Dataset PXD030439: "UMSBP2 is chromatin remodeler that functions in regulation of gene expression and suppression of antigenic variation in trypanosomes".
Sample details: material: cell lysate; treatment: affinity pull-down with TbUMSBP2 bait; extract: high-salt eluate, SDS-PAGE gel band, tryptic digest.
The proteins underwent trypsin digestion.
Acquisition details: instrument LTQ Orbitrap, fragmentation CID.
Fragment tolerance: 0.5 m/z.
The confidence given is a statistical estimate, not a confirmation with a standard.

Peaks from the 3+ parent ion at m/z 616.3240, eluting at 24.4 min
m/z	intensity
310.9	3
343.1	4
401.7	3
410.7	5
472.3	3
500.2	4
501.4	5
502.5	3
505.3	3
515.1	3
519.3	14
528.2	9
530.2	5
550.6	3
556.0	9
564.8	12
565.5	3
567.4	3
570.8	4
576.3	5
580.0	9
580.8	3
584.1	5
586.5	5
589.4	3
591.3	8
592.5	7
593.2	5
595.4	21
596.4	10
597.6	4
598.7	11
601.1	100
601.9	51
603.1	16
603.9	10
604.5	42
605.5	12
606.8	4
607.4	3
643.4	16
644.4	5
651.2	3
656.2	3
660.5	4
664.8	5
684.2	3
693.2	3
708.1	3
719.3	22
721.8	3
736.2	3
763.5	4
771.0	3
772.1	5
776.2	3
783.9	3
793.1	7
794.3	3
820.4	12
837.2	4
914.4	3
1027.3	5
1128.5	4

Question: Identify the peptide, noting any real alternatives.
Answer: GKTQIVGDDLTVTNTER
How sure: high
Alternatives: none found

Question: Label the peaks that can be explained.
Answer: 519.3 (y4) | 528.2 (b5) | 564.8 (b11^2) | 660.5 (y12^2) | 664.8 (b13^2) | 684.2 (b7) | 719.3 (y6) | 820.4 (y7) | 914.4 (b9) | 1128.5 (b11)

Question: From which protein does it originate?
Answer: phosphopyruvate hydratase (Tb10.70.4740, Q38BV6), residues 311 to 327.